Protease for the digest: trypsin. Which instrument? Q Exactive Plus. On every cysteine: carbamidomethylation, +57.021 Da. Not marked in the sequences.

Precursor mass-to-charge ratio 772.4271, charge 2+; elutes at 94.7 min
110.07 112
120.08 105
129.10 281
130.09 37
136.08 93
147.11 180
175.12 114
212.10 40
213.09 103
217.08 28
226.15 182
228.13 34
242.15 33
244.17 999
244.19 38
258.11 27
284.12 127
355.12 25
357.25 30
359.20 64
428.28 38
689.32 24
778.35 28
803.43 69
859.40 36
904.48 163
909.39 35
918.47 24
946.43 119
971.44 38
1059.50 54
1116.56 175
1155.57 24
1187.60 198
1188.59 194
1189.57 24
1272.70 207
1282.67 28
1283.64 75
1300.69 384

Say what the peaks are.
y1 (147.11), y2 (244.17), y3 (357.25), y4 (428.28), b6 (803.43), b7 (904.48), b9 (1116.56), b10 (1187.60), b11 (1300.69), y1-18 (129.10), y1-17 (130.09), y2-18 (226.15), b11-18 (1282.67), b11-17 (1283.64), a11 (1272.70), int(PN(deam)) (213.09), int(PN(deam)A) (284.12), imm. Y (136.08)

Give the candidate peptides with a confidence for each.
QRYEILTPN(deam)AIPK
Conf.: 98%

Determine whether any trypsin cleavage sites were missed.
1 skipped, after R2.

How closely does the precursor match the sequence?
Calculated m/z: 772.4276; error: -0.6 ppm.

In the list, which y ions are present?
y1, y2, y3 and y4.